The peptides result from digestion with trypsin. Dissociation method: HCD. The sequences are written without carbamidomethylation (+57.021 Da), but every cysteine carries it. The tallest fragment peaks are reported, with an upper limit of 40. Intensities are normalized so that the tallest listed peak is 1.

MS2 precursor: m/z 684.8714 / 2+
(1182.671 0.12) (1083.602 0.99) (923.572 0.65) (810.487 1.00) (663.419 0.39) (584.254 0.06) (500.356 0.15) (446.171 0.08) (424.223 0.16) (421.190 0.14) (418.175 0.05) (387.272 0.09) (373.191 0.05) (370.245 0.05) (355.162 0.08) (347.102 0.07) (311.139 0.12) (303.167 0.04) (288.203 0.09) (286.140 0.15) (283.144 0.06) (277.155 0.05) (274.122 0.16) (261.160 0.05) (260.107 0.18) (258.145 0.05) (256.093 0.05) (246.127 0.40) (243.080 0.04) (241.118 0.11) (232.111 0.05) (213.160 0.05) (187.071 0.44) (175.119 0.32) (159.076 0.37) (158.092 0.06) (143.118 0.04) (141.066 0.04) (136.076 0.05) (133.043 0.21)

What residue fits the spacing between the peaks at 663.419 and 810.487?
The separation is 147.068, consistent with phenylalanine (F) at residue mass 147.068.

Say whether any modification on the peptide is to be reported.
Yes, deamidation on N1.

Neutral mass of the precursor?
The expression (m/z − 1.00728) × 2 evaluates to 1367.728 Da.

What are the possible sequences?
N(deam)AVCIFYLVLR 99%

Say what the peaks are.
imm. C(cam) 133.04, imm. Y 136.08, y_1-NH3 158.09, a_2 159.08, y_1 175.12, b_2 187.07, LV internal 213.16, VC-CO internal 232.11, CI-CO internal 246.13, a_3 258.15, VC internal 260.11, IF internal 261.16, CI internal 274.12, YL internal 277.16, FY-CO internal 283.14, b_3 286.14, y_2 288.20, FY internal 311.14, y_3-NH3 370.25, VCI internal 373.19, y_3 387.27, a_4 418.18, CIF internal 421.19, IFY internal 424.22, b_4 446.17, y_4 500.36, CIFY internal 584.25, y_5 663.42, y_6 810.49, y_7 923.57, y_8 1083.60, y_9 1182.67

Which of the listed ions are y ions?
y1, y2, y3, y4, y5, y6, y7, y8 and y9.

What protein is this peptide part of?
Squalene synthase (FDFT1, P37268), residues 67 to 77.

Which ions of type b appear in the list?
b2, b3 and b4.